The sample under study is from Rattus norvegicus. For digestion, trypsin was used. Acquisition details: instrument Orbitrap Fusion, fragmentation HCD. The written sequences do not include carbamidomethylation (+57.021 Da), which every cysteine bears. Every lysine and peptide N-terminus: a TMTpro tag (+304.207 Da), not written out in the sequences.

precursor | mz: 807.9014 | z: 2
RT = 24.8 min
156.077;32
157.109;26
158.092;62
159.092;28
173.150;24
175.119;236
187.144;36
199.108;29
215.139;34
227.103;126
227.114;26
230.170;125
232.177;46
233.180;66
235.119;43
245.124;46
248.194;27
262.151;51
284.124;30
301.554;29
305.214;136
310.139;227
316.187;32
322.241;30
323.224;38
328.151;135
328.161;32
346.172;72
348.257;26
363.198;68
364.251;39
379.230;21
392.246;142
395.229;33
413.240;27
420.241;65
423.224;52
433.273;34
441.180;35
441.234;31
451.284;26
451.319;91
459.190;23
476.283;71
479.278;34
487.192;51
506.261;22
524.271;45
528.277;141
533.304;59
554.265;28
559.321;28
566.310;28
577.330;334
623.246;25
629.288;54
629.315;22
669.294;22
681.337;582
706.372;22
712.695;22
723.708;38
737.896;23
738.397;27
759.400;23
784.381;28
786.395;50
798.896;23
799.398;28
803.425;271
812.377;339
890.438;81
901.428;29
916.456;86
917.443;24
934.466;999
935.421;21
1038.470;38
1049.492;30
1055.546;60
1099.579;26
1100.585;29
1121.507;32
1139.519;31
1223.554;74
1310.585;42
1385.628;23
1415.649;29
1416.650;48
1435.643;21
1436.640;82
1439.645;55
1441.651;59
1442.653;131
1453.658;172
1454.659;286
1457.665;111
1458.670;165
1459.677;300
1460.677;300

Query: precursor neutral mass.
Take the m/z, subtract 1.00728, multiply what remains by 2, and you get 1613.788 Da.

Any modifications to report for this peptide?
None to report.

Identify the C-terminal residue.
That is arginine (R).

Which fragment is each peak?
175.119 (y1) | 262.151 (y2) | 363.198 (y3) | 476.283 (y4) | 577.330 (y5) | 706.372 (y6) | 803.425 (y7) | 934.466 (y8) | 1049.492 (y9) | 1223.554 (y11) | 392.246 (b1) | 479.278 (b2) | 566.310 (b3) | 681.337 (b4) | 812.377 (b5) | 1038.470 (b7) | 1139.519 (b8) | 157.109 (y1-H2O) | 158.092 (y1-NH3) | 245.124 (y2-NH3) | 346.172 (y3-NH3) | 559.321 (y5-H2O) | 786.395 (y7-NH3) | 916.456 (y8-H2O) | 917.443 (y8-NH3) | 1121.507 (b8-H2O) | 364.251 (a1) | 451.284 (a2) | 784.381 (a5) | 798.896 (p-H2O²⁺) | 187.144 (internal-TI-CO) | 199.108 (internal-PE-CO) | 215.139 (internal-TI) | 227.103 (internal-PE) | 310.139 (internal-PET-H2O) | 316.187 (internal-TIT) | 328.151 (internal-PET) | 441.234 (internal-PETI) | 459.190 (internal-MPET) | 629.315 (internal-PETITS) | 305.214 (intact tag) | 799.398 (p-H2O²⁺ isotope)

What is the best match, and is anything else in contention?
SSSDMPETITSR
Assignment confidence: secure

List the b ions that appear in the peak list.
b1, b2, b3, b4, b5, b7 and b8.

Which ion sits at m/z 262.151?
m/z 262.151, ion y2, the last 2 residues (SR), charge 1+.

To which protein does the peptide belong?
MCTS family member 2 (Hm13, A0A8I6A6G8), residues 62 to 73; the same sequence is also encoded elsewhere (other genes: 1).